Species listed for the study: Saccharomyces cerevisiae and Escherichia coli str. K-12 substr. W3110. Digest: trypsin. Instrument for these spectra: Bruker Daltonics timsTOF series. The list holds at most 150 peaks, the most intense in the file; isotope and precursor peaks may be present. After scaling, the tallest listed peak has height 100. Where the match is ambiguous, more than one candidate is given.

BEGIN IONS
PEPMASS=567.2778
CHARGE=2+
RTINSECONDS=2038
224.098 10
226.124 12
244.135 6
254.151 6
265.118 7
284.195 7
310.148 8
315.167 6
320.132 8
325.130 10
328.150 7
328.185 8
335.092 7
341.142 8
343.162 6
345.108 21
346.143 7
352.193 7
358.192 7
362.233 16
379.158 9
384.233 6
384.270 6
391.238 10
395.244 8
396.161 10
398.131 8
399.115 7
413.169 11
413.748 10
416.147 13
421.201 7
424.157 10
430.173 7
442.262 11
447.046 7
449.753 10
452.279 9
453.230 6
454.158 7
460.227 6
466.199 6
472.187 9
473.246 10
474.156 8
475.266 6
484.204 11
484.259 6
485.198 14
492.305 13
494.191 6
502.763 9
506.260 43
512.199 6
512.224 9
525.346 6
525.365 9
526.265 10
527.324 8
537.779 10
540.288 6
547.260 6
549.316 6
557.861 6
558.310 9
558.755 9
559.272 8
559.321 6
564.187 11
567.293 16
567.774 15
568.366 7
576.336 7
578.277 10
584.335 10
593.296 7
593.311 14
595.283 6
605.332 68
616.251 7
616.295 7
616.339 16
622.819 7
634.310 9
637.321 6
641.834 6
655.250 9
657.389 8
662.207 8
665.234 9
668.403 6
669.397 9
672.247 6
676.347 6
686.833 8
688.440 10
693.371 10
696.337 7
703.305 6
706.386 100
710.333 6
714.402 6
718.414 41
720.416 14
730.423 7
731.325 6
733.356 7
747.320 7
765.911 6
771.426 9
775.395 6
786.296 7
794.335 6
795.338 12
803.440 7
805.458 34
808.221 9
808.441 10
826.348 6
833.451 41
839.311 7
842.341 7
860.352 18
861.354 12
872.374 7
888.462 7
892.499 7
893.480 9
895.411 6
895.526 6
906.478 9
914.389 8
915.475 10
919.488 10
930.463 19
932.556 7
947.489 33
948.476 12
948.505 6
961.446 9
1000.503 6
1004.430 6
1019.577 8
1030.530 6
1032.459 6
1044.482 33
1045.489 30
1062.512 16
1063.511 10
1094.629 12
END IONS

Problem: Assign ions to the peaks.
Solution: 605.33 (y5+) | 506.26 (y4+) | 833.45 (y7+) | 718.41 (y6+) | 947.49 (y8+) | 930.46 (y8-NH3+) | 1062.51 (y9+) | 416.15 (b4+) | 391.24 (y3+) | 1063.51 (y9+ M+1) | 558.76 (precursor-NH3++) | 328.19 (internal DLV) | 398.13 (b4-H2O+) | 346.14 (internal VDM) | 399.12 (b4-NH3+) | 512.20 (b5-NH3+) | 343.16 (internal NDL)

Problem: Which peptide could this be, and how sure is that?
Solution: ADNDLVDMIK
Estimated probability: 0.99
Close rivals: none

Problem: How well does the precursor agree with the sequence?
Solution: Calculation gives m/z 567.2790, hence an error of -2.1 ppm.

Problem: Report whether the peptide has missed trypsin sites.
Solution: Count: 0.